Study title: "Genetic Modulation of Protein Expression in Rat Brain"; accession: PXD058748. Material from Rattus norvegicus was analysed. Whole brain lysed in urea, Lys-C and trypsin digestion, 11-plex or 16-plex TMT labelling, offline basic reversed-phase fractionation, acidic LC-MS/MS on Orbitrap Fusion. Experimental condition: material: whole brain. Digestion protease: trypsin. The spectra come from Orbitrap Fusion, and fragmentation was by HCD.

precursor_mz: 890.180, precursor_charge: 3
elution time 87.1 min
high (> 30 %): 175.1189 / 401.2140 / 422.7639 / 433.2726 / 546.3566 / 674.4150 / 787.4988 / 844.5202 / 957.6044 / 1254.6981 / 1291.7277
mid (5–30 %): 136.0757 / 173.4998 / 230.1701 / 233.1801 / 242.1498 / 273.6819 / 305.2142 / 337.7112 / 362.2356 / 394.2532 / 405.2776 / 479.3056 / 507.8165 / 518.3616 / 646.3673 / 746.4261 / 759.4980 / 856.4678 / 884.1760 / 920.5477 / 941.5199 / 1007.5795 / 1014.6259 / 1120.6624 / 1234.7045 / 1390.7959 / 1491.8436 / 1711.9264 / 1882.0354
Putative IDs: {"[TMTpro]-GAIQLGIGYTVGNLSSK[TMTpro]PER": 0.99}
Modified residues: a TMTpro tag on the N-terminus and a TMTpro tag on K17; Matched intensity: 77%; Backbone bonds with an ion: 17 of 19; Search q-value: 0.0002; From protein: Phosphatidylinositol 4-phosphate 5-kinase type-1 gamma (Pip5k1c, Q5I6B8); Species: Rattus norvegicus; Observed mass: 2667.518 Da; Stretches of unproven order: S16-K17, P18-E19
Fragment ions: y1 175.1189, y3 401.2140, y5 920.5477, y6 1007.5795, y7 1120.6624, y8 1234.7045, y9 1291.7277, y9 2+ 646.3673, y10 1390.7959, y11 1491.8436, y11 2+ 746.4261, y13 1711.9264, y13 2+ 856.4678, y15 1882.0354, y15 2+ 941.5199, b1 362.2356, b2 433.2726, b3 546.3566, b4 674.4150, b5 787.4988, b6 844.5202, b7 957.6044, b8 1014.6259, a2 405.2776, a3 518.3616, precursor-H2O 3+ 884.1760, int IQ 242.1498, immonium Y 136.0757, tag ion 305.2142